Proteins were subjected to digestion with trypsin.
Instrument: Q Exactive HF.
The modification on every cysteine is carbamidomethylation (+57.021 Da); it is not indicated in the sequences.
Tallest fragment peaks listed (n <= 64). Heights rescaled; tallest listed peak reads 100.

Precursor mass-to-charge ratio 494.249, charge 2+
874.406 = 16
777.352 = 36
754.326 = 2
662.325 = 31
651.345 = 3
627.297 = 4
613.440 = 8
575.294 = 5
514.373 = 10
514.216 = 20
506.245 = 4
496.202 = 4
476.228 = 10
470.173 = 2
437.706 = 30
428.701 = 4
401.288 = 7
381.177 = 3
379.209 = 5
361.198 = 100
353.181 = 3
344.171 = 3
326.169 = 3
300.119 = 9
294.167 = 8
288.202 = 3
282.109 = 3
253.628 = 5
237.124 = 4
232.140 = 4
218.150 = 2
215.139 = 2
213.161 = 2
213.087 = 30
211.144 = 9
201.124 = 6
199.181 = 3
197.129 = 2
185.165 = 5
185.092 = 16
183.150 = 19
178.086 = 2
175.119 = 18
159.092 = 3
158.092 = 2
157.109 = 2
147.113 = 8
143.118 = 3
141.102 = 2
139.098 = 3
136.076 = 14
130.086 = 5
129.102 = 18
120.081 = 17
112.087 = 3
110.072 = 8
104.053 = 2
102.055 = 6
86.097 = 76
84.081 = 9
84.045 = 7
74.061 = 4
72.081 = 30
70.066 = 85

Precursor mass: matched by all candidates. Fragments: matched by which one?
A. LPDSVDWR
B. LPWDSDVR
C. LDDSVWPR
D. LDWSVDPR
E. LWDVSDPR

A, which is LPDSVDWR.

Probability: 0.99
What each peak is: y1 175.119; y2 361.198; y3 476.228; y4 575.294; y5 662.325; y6 777.352; y7 874.406; y7++ 437.706; b2 211.144; b3 326.169; b6 627.297; y1-H2O 157.109; y1-NH3 158.092; y2-NH3 344.171; y7-H2O++ 428.701; a2 183.150; PD-CO internal 185.092; PD internal 213.087; PDS-H2O internal 282.109; PDS internal 300.119; PDSVD internal 514.216; imm P 70.066; imm V 72.081; imm L/I 86.097; imm R-NH3 112.087; imm W 159.092